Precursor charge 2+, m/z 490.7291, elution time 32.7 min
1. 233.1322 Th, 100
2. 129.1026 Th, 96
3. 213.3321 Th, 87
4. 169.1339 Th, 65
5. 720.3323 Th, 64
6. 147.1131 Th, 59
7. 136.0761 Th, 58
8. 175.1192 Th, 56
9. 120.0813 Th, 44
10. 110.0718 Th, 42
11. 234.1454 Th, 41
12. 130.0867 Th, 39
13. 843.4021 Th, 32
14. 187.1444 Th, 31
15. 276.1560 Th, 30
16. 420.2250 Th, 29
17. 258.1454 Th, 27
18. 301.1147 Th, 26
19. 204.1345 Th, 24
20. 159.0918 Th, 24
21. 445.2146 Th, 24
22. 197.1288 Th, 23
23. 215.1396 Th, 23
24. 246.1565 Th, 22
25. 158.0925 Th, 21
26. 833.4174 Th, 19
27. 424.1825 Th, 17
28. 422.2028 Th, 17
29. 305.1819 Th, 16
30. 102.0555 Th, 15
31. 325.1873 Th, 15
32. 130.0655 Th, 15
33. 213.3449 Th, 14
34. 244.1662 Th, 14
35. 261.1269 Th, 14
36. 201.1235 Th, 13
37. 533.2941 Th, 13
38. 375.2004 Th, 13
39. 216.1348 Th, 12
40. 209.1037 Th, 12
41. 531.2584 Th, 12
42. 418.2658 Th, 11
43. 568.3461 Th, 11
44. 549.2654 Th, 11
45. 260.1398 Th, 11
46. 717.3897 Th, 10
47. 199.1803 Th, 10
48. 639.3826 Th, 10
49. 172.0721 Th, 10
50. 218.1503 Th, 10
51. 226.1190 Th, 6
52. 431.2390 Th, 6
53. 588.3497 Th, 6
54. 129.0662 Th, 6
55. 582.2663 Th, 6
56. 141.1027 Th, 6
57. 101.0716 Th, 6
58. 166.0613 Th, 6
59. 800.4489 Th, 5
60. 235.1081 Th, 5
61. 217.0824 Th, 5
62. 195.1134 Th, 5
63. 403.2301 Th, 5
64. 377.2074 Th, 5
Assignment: M(ox)LGNEWSK
How sure: almost certain, 99%
Competing matches: nothing close
Mods: oxidation on M1
Calculated monoisotopic mass: 979.4433 Da
Precursor error: +0.3 ppm
Share of listed intensity explained: 39%
Bonds covered: 6 of 7
Fragment matches:
imm E	102.0555
y_1-H2O	129.1026
y_1-NH3	130.0867
y_1	147.1131
imm W	159.0918
b_2-CH4SO	197.1288
y_2-H2O	216.1348
a_2	233.1322
y_2	234.1454
b_2	261.1269
internal GNE	301.1147
y_3	420.2250
y_4-H2O	531.2584
y_4	549.2654
y_6	720.3323
y_7	833.4174

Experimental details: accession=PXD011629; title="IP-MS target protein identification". Conditions of this sample: material: SDS-PAGE gel band of immunoprecipitate; treatment: immunoprecipitation with monoclonal antibody; extract: antibody pull-down, in-gel digest. The peptides result from digestion with trypsin. Fragmentation | HCD.